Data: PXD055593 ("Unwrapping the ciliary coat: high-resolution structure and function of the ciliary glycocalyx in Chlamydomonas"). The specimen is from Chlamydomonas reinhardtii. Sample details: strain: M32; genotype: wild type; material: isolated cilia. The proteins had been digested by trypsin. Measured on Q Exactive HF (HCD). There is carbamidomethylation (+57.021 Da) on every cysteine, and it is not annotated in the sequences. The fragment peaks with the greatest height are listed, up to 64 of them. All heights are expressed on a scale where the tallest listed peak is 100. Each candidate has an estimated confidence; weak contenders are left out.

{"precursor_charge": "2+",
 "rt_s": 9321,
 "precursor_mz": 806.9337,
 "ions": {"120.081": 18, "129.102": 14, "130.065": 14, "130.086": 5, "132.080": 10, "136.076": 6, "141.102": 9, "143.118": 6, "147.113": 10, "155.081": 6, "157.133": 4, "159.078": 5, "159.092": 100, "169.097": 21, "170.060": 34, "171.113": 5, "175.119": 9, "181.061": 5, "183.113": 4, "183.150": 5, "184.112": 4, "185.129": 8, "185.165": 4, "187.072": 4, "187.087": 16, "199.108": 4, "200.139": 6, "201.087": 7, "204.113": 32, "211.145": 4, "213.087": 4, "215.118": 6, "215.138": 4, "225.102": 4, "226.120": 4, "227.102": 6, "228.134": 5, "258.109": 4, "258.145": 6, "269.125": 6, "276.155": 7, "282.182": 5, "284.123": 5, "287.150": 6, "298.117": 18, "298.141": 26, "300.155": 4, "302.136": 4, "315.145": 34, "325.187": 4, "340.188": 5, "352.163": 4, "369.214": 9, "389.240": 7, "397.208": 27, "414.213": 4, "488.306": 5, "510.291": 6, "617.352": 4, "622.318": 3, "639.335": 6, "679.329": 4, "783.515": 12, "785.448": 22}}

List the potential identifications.
WQVAETLPAEVLEK (very high)

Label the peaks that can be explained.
[(129.10, "y1-H2O"), (130.09, "y1-NH3"), (147.11, "y1"), (159.09, "imm. W"), (258.15, "y2-H2O"), (276.16, "y2"), (282.18, "LPA internal"), (284.12, "AET-H2O internal"), (287.15, "a2"), (298.12, "b2-NH3"), (298.14, "PAE internal"), (300.16, "VAE internal"), (302.14, "AET internal"), (315.15, "b2"), (389.24, "y3"), (397.21, "PAEV internal"), (414.21, "b3"), (488.31, "y4"), (510.29, "PAEVL internal"), (617.35, "y5"), (639.34, "PAEVLE internal"), (785.45, "y7")]

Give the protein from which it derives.
NAD(P)H dehydrogenase (quinone) (CHLRE_10g456050v5, Q19VH4), residues 37 to 50.